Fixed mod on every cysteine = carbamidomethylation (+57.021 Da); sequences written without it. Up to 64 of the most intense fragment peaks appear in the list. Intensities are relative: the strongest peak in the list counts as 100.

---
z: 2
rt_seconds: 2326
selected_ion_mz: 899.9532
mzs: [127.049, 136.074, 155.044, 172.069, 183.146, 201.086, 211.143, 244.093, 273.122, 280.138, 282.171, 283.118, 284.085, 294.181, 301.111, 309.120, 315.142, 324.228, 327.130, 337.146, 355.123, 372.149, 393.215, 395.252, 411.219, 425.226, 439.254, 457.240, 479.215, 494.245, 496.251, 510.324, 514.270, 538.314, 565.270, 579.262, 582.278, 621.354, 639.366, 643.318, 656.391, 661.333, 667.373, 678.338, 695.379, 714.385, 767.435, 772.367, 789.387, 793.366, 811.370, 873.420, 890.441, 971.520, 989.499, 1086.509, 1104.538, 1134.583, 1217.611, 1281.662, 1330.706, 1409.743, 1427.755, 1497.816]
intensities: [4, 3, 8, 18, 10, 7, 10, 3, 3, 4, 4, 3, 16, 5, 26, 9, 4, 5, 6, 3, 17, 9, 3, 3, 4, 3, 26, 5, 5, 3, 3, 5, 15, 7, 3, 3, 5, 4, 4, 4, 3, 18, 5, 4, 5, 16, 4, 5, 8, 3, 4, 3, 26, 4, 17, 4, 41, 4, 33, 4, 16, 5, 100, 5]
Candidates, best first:
* GNEAPLLDVTQFGYFK	99%
PTMs: none
Calculated monoisotopic mass: 1797.8938 Da
Mass error: -1.1 ppm
Intensity explained: 81%
Bonds covered: 13 of 15
Neutral mass: 1797.892 Da
Residues the ladder does not order: G1-N2, F15-K16
What each peak is:
mz,ion
294.181,y_2+
457.240,y_3+
514.270,y_4+
661.333,y_5+
789.387,y_6+
890.441,y_7+
989.499,y_8+
1104.538,y_9+
1217.611,y_10+
1330.706,y_11+
1427.755,y_12+
714.385,y_12++
172.069,b_2+
301.111,b_3+
372.149,b_4+
582.278,b_6+
695.379,b_7+
496.251,y_4-H2O+
772.367,y_6-NH3+
873.420,y_7-NH3+
1086.509,y_9-H2O+
1409.743,y_12-H2O+
155.044,b_2-NH3+
284.085,b_3-NH3+
355.123,b_4-NH3+
565.270,b_6-NH3+
678.338,b_7-NH3+
793.366,b_8-NH3+
273.122,a_3+
667.373,a_7+
201.086,int(EA)
211.143,int(PL)
244.093,int(NE)
324.228,int(PLL)
411.219,int(EAPL)
439.254,int(PLLD)
639.366,int(PLLDVT)
136.074,immonium Y

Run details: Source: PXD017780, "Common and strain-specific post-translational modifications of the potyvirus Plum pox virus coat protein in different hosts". Recorded for this sample: material: purified virions; extract: phosphopeptide enrichment (IMAC). Proteolysis was carried out with trypsin. Mass spectrometer used: TripleTOF 5600.